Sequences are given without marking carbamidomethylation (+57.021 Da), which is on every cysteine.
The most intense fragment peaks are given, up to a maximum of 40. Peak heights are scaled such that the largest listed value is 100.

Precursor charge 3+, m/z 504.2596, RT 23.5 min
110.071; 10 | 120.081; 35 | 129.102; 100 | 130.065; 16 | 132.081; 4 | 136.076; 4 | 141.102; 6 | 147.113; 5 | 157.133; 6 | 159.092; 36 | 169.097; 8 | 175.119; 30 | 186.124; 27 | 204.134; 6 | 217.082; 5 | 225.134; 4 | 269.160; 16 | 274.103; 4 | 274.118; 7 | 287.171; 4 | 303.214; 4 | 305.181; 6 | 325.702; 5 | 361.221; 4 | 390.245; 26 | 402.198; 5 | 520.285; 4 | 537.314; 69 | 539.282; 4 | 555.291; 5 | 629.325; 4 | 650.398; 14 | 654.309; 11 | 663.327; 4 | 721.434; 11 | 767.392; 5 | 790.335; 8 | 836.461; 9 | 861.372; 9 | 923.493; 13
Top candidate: GKTDWSDAIFSKR
Est. probability: 0.99
Modifications: none | Molecular formula: C67H103N19O21 | Calculated mass: 1509.7576 Da | Precursor error: -0.4 ppm | Share of listed intensity explained: 65% | Bonds covered: 11 of 12 | Organism: Aliivibrio salmonicida | Measured neutral mass: 1509.757 Da
Ion assignments: 537.31 y4, 159.09 imm. W, 120.08 imm. F, 175.12 y1, 186.12 b2, 390.25 y3, 269.16 y4^2+, 650.40 y5, 923.49 y8, 721.43 y6, 836.46 y7, 861.37 b8, 169.10 b2-17, 790.34 b7, 274.12 internal-WS, 555.29 y9^2+, 217.08 internal-TD, 402.20 b4, 325.70 y5^2+, 303.21 y2, 361.22 y6^2+, 663.33 y11^2+, 287.17 b3, 520.29 y4-17, 274.10 internal-SDA

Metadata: Taxonomy: Aliivibrio salmonicida LFI1238. Sample details: strain: LFI1238; medium: minimal medium with 1% beta-chitin as sole carbon source; time: mid-exponential phase. Proteolysis: trypsin. These are HCD spectra acquired on Q Exactive.